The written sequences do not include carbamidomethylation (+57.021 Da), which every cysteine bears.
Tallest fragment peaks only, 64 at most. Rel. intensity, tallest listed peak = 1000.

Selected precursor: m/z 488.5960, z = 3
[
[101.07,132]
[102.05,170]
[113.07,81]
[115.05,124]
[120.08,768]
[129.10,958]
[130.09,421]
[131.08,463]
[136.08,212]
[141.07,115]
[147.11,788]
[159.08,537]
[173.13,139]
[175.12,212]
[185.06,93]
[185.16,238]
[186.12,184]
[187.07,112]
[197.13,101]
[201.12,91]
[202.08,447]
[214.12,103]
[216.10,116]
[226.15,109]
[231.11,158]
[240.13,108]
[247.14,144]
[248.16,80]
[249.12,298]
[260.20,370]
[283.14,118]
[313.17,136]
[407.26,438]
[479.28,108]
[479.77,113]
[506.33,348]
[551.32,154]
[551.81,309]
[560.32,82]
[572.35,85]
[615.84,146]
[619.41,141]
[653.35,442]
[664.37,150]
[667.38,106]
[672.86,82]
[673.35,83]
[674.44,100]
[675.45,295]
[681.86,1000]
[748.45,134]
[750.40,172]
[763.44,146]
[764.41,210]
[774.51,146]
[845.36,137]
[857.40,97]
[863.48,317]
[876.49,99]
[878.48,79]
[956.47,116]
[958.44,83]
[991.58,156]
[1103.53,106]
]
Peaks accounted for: Imm-Q at 101.07, Imm-E at 102.05, internal-GG at 115.05, Imm-F at 120.08, y1-H2O at 129.10, y1-NH3 at 130.09, a2 at 131.08, b2-H2O at 141.07, y1 at 147.11, b2 at 159.08, internal-GE at 187.07, b3 at 216.10, internal-VF at 247.14, y2 at 260.20, y3 at 407.26, y4 at 506.33, y9-H2O++ at 551.32, y9-NH3++ at 551.81, y9++ at 560.32, y10-H2O++ at 615.84, y5 at 619.41, y11++ at 653.35, y12-H2O++ at 672.86, y12-NH3++ at 673.35, y12++ at 681.86, y6 at 748.45, b8 at 845.36, y7 at 863.48, b9 at 958.44, y8 at 991.58
Peptide matches:
  TGGEQKDEIVFLK	0.99
Modified residues: none
Calculated mass: 1462.7668 Da
Mass error: -0.4 ppm
Share of listed intensity explained: 65%
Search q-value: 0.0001
Measured neutral mass: 1462.766 Da
Order taken from the database: none

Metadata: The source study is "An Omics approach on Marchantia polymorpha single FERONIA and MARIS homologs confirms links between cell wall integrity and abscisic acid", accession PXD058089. Sample source (organism): Marchantia polymorpha. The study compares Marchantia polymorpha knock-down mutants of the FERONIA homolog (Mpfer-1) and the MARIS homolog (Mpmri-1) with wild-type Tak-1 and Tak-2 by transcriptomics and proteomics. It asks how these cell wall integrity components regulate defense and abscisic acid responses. Conditions of this sample: run type: fraction series; material: thallus with rhizoids; pooled conditions: Tak-1, Tak-2, Mpfer-1, Mpmri-1; extract: strong cation exchange fractionation; fraction: SCX fraction 7. The digest was prepared with trypsin. Which instrument and fragmentation? Q Exactive Plus and HCD.